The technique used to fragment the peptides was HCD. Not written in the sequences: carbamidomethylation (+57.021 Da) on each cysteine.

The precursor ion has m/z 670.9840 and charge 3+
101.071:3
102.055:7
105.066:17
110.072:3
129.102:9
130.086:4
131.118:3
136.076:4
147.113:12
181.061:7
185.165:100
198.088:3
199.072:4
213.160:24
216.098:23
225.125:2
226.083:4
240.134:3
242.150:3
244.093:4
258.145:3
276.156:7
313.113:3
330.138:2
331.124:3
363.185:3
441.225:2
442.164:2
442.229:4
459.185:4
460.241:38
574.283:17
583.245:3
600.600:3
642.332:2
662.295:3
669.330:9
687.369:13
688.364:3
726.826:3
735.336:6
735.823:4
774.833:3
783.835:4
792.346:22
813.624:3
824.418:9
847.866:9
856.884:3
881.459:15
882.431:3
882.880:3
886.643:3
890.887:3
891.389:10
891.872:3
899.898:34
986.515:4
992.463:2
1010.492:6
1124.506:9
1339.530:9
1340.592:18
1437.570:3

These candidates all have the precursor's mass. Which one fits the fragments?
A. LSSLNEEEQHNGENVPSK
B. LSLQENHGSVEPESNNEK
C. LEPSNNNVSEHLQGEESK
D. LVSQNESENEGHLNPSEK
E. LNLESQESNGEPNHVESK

Candidate D. How many b and y ions match? 1 for A, 2 for B, 2 for C, 14 for D and 2 for E.

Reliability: 0.99
Ion assignments:
101.071 → imm Q
102.055 → imm E
110.072 → imm H
129.102 → y1-H2O
130.086 → y1-NH3
147.113 → y1
185.165 → a2
198.088 → SQ-H2O internal
213.160 → b2
216.098 → SQ internal
226.083 → NE-H2O internal
244.093 → NE internal
258.145 → y2-H2O
276.156 → y2
313.113 → NES-H2O internal
331.124 → NES internal
363.185 → y3
441.225 → y8++
442.229 → y4-H2O
459.185 → SQNE internal
460.241 → y4
574.283 → y5
662.295 → y12-NH3++
687.369 → y6
726.826 → y13-NH3++
735.336 → y13++
783.835 → y14-NH3++
792.346 → y14++
824.418 → y7
847.866 → y15-NH3++
881.459 → y8
890.887 → y16-H2O++
891.389 → y16-NH3++
899.898 → y16++
1010.492 → y9